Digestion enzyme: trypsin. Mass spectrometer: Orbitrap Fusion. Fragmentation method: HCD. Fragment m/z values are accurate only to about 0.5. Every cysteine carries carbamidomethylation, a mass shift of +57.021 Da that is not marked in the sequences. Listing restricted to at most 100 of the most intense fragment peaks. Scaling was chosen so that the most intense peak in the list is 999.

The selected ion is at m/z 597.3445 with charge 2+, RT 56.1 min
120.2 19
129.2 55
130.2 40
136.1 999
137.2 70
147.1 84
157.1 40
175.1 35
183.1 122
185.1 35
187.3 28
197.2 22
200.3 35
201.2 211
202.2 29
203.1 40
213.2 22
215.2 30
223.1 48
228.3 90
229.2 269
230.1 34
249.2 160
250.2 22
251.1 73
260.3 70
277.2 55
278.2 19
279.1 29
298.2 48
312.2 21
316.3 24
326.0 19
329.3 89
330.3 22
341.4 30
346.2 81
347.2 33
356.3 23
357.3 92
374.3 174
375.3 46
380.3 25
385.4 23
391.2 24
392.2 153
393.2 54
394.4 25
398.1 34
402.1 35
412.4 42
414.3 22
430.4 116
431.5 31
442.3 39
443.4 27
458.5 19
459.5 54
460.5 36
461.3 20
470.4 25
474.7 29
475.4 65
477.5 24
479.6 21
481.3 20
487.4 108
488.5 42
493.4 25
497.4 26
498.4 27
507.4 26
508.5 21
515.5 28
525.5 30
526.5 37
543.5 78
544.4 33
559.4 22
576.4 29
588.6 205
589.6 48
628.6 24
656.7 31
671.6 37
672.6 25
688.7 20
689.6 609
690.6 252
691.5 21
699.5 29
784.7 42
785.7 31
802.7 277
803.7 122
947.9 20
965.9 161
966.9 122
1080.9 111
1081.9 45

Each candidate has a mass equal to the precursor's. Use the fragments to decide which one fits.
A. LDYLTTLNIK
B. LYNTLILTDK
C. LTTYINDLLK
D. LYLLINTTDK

A
The matched b and y ions number 12 for A, 8 for B, 7 for C and 6 for D.

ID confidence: 99%
Peak annotations: [(136.1, "imm. Y"), (689.6, "y6"), (802.7, "y7"), (229.2, "b2"), (690.6, "y6 isotope"), (201.2, "a2"), (374.3, "y3 or b3-H2O"), (965.9, "y8"), (392.2, "b3"), (803.7, "y7 isotope"), (966.9, "y8 isotope"), (1080.9, "y9"), (487.4, "y4"), (357.3, "y3-NH3"), (147.1, "y1"), (260.3, "y2"), (129.2, "y1-H2O"), (393.2, "b3 isotope"), (1081.9, "y9 isotope"), (488.5, "y4 isotope"), (671.6, "y6-H2O"), (470.4, "y4-NH3"), (477.5, "a4")]